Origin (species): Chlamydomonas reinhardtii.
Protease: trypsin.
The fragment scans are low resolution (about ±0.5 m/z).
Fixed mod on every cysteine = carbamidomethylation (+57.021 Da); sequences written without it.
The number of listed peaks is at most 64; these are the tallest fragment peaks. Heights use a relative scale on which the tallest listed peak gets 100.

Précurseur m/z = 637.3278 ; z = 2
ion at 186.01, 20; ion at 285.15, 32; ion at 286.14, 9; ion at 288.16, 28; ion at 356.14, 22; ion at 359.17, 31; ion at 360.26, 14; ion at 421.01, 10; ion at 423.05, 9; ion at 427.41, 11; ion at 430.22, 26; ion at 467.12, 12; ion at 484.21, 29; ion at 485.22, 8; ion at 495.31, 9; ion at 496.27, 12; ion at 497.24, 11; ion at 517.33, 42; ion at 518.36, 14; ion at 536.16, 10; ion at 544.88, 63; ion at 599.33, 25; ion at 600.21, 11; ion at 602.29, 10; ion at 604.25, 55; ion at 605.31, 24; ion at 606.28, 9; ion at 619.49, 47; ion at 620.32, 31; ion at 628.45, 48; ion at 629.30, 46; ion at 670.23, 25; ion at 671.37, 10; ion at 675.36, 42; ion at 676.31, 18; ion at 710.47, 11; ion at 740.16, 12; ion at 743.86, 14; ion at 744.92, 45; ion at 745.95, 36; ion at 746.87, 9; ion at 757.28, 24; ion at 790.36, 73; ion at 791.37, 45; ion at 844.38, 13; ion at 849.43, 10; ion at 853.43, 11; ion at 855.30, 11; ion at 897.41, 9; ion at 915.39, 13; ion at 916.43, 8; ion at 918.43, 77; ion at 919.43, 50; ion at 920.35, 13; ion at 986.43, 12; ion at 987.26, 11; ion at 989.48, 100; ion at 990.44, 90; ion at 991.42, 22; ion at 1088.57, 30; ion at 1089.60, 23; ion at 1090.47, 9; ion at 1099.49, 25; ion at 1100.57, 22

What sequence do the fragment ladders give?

Precursor (2+) at m/z 637.3278: neutral mass 1272.641 Da.

Series: y; read from: C-terminus; start: water plus a proton (19.018):
y2 288.16: +269.14 = possibly L/I + R (order not shown)
y3 359.17: +71.01 = A
y4 430.22: +71.05 = A
y5 517.33: +87.11 = S
y6 604.25: +86.92 = S
y7 675.36: +71.11 = A
y8 790.36: +115.00 = D
y9 918.43: +128.07 = K/Q
y10 989.48: +71.05 = A
y11 1088.57: +99.09 = V
Subtract the last y ion from the whole peptide (MH+): 185.08 = possibly A + N, or G + K/Q (order not shown)

b ions in order from the N-terminus, measured from a proton (1.007):
b2 186.01: +185.00 = possibly A + N, or G + K/Q (order not shown)
b3 285.15: +99.14 = V
b4 356.14: +70.99 = A
b5 484.21: +128.07 = K/Q
b6 599.33: +115.12 = D
b7 670.23: +70.90 = A
b8 757.28: +87.05 = S
b9 844.38: +87.10 = S
b10 915.39: +71.01 = A
b11 986.43: +71.04 = A
b12 1099.49: +113.06 = L/I
Delta (MH+ - H2O - last b): 156.15 = R

These singly charged ions give only part of the sequence: [185.00]VA(K/Q)DASSAALR. Any L could be I.

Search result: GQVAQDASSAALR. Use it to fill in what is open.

185.00 Da is GQ, whose residues add up to 185.080.
The peptide's calculated mass is 1272.642 Da.

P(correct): 0.99
Fragment matches:
m/z 186.01: b2
m/z 285.15: b3
m/z 288.16: y2
m/z 356.14: b4
m/z 359.17: y3
m/z 430.22: y4
m/z 467.12: b5-NH3
m/z 484.21: b5
m/z 485.22: b5 M+1
m/z 495.31: y10++
m/z 517.33: y5
m/z 518.36: y5 M+1
m/z 544.88: y11++
m/z 599.33: b6
m/z 600.21: b6 M+1
m/z 604.25: y6
m/z 605.31: y6 M+1
m/z 628.45: p-H2O++
m/z 670.23: b7
m/z 671.37: b7 M+1
m/z 675.36: y7
m/z 676.31: y7 M+1
m/z 757.28: b8
m/z 790.36: y8
m/z 791.37: y8 M+1
m/z 844.38: b9
m/z 897.41: b10-H2O
m/z 915.39: b10
m/z 916.43: b10 M+1
m/z 918.43: y9
m/z 919.43: y9 M+1
m/z 986.43: b11
m/z 989.48: y10
m/z 1088.57: y11
m/z 1089.60: y11 M+1
m/z 1099.49: b12
m/z 1100.57: b12 M+1